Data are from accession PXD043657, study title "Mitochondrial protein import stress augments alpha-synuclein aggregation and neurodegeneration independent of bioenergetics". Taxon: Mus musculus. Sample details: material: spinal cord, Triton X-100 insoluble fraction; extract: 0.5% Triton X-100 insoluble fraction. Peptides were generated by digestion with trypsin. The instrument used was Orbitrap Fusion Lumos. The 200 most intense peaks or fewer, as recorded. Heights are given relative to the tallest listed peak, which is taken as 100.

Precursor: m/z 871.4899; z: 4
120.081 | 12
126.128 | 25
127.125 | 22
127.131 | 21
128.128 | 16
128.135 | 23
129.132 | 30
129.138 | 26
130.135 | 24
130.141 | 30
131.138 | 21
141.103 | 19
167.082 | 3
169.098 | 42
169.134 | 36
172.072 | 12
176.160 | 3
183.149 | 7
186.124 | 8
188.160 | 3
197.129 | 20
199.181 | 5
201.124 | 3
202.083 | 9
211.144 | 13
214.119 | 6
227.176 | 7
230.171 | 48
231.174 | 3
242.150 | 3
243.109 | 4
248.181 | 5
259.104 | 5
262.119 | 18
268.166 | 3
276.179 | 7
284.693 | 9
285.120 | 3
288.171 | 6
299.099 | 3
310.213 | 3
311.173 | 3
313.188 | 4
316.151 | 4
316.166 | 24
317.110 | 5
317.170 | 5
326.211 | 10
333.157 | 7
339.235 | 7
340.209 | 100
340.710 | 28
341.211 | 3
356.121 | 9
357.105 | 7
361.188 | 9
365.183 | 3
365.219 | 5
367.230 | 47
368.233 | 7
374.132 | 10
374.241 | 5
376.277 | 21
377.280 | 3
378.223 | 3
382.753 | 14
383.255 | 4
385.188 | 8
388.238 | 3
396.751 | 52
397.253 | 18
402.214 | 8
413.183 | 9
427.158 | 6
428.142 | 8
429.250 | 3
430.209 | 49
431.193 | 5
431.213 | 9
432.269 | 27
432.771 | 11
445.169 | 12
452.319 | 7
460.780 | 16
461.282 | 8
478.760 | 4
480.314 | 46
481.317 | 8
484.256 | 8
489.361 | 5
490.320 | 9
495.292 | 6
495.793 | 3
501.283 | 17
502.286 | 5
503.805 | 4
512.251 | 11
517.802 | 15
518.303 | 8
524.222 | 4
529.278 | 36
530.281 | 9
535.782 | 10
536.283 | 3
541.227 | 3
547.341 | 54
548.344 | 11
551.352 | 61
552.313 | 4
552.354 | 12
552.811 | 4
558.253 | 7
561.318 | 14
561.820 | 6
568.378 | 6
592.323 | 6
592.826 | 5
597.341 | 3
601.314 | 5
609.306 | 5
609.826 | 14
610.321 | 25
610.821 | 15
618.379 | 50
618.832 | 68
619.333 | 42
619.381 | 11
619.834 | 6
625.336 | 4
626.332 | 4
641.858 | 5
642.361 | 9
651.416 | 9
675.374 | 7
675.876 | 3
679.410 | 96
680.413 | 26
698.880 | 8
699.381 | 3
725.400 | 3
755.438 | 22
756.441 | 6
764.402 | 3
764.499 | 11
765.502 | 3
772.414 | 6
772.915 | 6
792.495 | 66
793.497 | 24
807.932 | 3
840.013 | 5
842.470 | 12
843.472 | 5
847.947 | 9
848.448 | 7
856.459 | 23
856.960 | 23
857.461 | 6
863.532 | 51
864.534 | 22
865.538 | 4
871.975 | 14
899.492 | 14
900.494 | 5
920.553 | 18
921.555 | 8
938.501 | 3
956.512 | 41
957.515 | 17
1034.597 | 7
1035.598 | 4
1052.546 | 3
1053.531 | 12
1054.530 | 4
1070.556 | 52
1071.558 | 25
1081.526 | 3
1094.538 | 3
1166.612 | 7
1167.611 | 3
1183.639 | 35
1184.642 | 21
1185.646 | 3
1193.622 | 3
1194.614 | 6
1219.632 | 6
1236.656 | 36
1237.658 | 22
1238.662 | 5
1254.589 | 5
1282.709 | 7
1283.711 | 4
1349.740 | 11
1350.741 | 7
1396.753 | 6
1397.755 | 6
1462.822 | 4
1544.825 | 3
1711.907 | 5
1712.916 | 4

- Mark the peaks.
  376.277 [y_1 +K(+229.16)] | 490.320 [y_2 +N] | 547.341 [y_3 +G] | 618.379 [y_4 +A] | 755.438 [y_5 +H] | 378.223 [y_5(2+)] | 842.470 [y_6 +S] | 899.492 [y_7 +G] | 956.512 [y_8 +G] | 478.760 [y_8(2+)] | 1070.556 [y_9 +N] | 535.782 [y_9(2+)] | 1183.639 [y_10 +I] | 592.323 [y_10(2+)] | 1282.709 [y_11 +V] | 641.858 [y_11(2+)] | 1396.753 [y_12 +N] | 698.880 [y_12(2+)] | 772.414 [y_13(2+) +F] | 807.932 [y_14(2+) +A] | 1711.907 [y_15 +P] | 856.459 [y_15(2+)] | 367.230 [b_1 +(+229.16)-H] | 480.314 [b_2 +I] | 551.352 [b_3 +A] | 276.179 [b_3(2+)] | 679.410 [b_4 +Q] | 340.209 [b_4(2+)] | 792.495 [b_5 +L] | 396.751 [b_5(2+)] | 863.532 [b_6 +A] | 432.269 [b_6(2+)] | 920.553 [b_7 +G] | 460.780 [b_7(2+)] | 1034.597 [b_8 +N] | 517.802 [b_8(2+)] | 561.318 [b_9(2+) +S] | 1236.656 [b_10 +D] | 618.832 [b_10(2+)] | 1349.740 [b_11 +L] | 675.374 [b_11(2+)] | 1462.822 [b_12 +I] | 938.501 [y_8-H2O] | 1052.546 [y_9-H2O] | 1053.531 [y_9-NH3] | 1166.612 [y_10-NH3] | 847.947 [y_15-NH3(2+)] | 388.238 [b_5-NH3(2+)] | 552.313 [b_9-H2O(2+)] | 1219.632 [b_10-NH3] | 609.826 [b_10-H2O(2+)] | 610.321 [b_10-NH3(2+)] | 339.235 [a_1] | 452.319 [a_2] | 651.416 [a_4] | 764.499 [a_5] | 141.103 [int. PA-CO] | 169.098 [int. PA] | 169.134 [int. PV-CO] | 172.072 [int. GN] | 183.149 [int. LP-CO] | 186.124 [int. NV-CO] | 197.129 [int. PV] | 199.181 [int. LI-CO] | 202.083 [int. NS] | 211.144 [int. LP] | 214.119 [int. NV] | 227.176 [int. LI] | 242.150 [int. QL] | 243.109 [int. AGN] | 259.104 [int. GNS] | 262.119 [int. FN] | 268.166 [int. VPA] | 299.099 [int. NSD-H2O] | 310.213 [int. LPV] | 313.188 [int. IAQ] | 316.151 [int. SDL] | 316.166 [int. PAF] | 317.110 [int. NSD] | 333.157 [int. AFN] | 361.188 [int. FNV] | 365.219 [int. PVPA] | 374.132 [int. GNSD] | 430.209 [int. PAFN] | 529.278 [int. PAFNV] | 626.332 [int. PVPAFN] | 642.361 [int. PAFNVI] | 120.081 [immonium F] | 230.171 [tag ion] | 126.128 [reporter] | 127.125 [reporter] | 127.131 [reporter] | 128.128 [reporter] | 128.135 [reporter] | 129.132 [reporter] | 129.138 [reporter] | 130.135 [reporter] | 130.141 [reporter] | 131.138 [reporter] | 231.174 [tag ion+i] | 317.170 [int. PAF+i] | 340.710 [b_4(2+)+i] | 341.211 [b_4(2+)+2i] | 368.233 [b_1+i] | 377.280 [y_1+i] | 397.253 [b_5(2+)+i] | 431.213 [int. PAFN+i] | 432.771 [b_6(2+)+i] | 461.282 [b_7(2+)+i] | 481.317 [b_2+i] | 518.303 [b_8(2+)+i] | 530.281 [int. PAFNV+i] | 536.283 [y_9(2+)+i] | 548.344 [y_3+i] | 552.354 [b_3+i] | 552.811 [b_9-H2O(2+)+i] | 561.820 [b_9(2+)+i] | 592.826 [y_10(2+)+i] | 610.821 [b_10-NH3(2+)+i] | 619.333 [b_10(2+)+i] | 619.381 [y_4+i] | 619.834 [b_10(2+)+2i] | 675.876 [b_11(2+)+i] | 680.413 [b_4+i] | 699.381 [y_12(2+)+i] | 756.441 [y_5+i] | 765.502 [a_5+i] | 772.915 [y_13(2+)+i] | 793.497 [b_5+i] | 843.472 [y_6+i] | 848.448 [y_15-NH3(2+)+i] | 856.960 [y_15(2+)+i] | 857.461 [y_15(2+)+2i] | 864.534 [b_6+i] | 865.538 [b_6+2i] | 900.494 [y_7+i] | 921.555 [b_7+i] | 957.515 [y_8+i] | 1035.598 [b_8+i] | 1054.530 [y_9-NH3+i] | 1071.558 [y_9+i] | 1167.611 [y_10-NH3+i] | 1184.642 [y_10+i] | 1185.646 [y_10+2i] | 1237.658 [b_10+i] | 1238.662 [b_10+2i] | 1283.711 [y_11+i] | 1350.741 [b_11+i] | 1397.755 [y_12+i] | 1712.916 [y_15+i]

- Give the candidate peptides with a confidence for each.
  * (+229.16)-HIAQLAGNSDLILPVPAFNVINGGSHAGNK(+229.16) (almost certain)

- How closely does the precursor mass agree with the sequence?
  The theoretical value, m/z 871.4873, yields a relative error of +3.0 ppm.